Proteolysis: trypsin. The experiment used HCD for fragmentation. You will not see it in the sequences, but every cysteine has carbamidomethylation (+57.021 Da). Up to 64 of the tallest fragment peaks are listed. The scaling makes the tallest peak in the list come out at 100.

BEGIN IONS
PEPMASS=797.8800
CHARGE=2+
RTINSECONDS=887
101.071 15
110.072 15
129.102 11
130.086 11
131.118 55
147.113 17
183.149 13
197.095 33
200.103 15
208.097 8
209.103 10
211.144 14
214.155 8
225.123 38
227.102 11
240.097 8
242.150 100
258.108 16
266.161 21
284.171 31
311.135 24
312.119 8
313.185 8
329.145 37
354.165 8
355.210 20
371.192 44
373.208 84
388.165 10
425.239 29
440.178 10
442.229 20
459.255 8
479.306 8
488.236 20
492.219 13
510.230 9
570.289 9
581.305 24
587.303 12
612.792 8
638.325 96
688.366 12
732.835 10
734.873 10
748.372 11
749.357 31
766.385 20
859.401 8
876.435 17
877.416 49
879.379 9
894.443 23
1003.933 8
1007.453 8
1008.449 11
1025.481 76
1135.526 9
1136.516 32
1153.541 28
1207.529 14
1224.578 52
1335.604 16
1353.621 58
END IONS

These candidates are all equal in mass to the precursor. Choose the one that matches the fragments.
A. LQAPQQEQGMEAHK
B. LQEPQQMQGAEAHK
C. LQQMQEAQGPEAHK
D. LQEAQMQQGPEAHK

D = LQEAQMQQGPEAHK. Matched fragment ions of the b and y series: 6 for A, 8 for B, 8 for C and 16 for D.

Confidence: fairly high, 90%
Annotated peaks: 101.071 is imm(Q) | 110.072 is imm(H) | 129.102 is y1-18 | 130.086 is y1-17 | 147.113 is y1 | 200.103 is int(AQ) | 209.103 is int(AH) | 214.155 is a2 | 225.123 is b2-17 | 227.102 is int(PE) | 240.097 is int(QE-18) | 242.150 is b2 | 258.108 is int(QE) | 266.161 is y2-18 | 284.171 is y2 | 311.135 is int(QEA-18) | 329.145 is int(QEA) | 354.165 is b3-17 | 355.210 is y3 | 371.192 is b3 | 388.165 is int(QMQ) | 442.229 is b4 | 570.289 is b5 | 581.305 is y5 | 612.792 is y11^2+ | 638.325 is y6 | 732.835 is y13-17^2+ | 748.372 is y7-18 | 749.357 is y7-17 | 766.385 is y7 | 876.435 is y8-18 | 877.416 is y8-17 | 894.443 is y8 | 1008.449 is y9-17 | 1025.481 is y9 | 1135.526 is y10-18 | 1136.516 is y10-17 | 1153.541 is y10 | 1224.578 is y11 | 1335.604 is y12-18 | 1353.621 is y12